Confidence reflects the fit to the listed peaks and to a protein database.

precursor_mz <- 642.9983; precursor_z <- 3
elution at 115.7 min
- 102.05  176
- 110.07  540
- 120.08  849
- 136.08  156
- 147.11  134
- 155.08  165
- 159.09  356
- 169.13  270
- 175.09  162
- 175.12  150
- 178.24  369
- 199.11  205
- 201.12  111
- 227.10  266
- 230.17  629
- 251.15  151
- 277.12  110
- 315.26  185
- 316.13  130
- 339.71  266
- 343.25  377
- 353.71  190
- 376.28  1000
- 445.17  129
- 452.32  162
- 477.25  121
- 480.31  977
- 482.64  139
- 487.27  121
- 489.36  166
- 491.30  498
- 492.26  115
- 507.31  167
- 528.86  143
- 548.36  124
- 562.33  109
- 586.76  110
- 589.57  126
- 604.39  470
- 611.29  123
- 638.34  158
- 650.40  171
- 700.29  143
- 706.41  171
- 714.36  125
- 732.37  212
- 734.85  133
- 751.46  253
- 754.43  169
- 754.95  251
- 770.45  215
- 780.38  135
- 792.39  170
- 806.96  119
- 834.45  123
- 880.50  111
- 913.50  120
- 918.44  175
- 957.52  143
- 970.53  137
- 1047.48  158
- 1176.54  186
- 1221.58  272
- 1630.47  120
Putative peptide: LHPEPGTWEEFLDK(tmt)
Est. probability: 0.99
PTMs: a TMT 6/10/11-plex tag on K14 | Formula: C87[13C]4H132N19[15N]O26 | Calculated monoisotopic mass: 1925.9726 Da | Error: +0.2 ppm | Explained intensity: 43% | Bonds covered: 9 of 13 | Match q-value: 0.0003 | Protein's organism: Felis catus | Observed mass: 1925.973 Da | Residues whose order the peaks leave open: L1-H2, P3-E4, P5-T7
Fragment annotation:
mz,ion
376.28,y1
120.08,imm F
230.17,cleaved tag
110.07,imm H
491.30,y2
604.39,y3
159.09,imm W
751.46,y4
732.37,b7
1176.54,b10
102.05,imm E
918.44,b8
1047.48,b9
251.15,b2
700.29,int PGTWEE
445.17,int WEE
714.36,b7-H2O
477.25,b4
880.50,y5

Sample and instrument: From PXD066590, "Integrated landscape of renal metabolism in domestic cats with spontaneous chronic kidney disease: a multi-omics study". The sample was prepared from Felis catus. Conditions of this sample: material: kidney medulla. Cleavage enzyme: trypsin. The mass spectrometer was Orbitrap Fusion Lumos.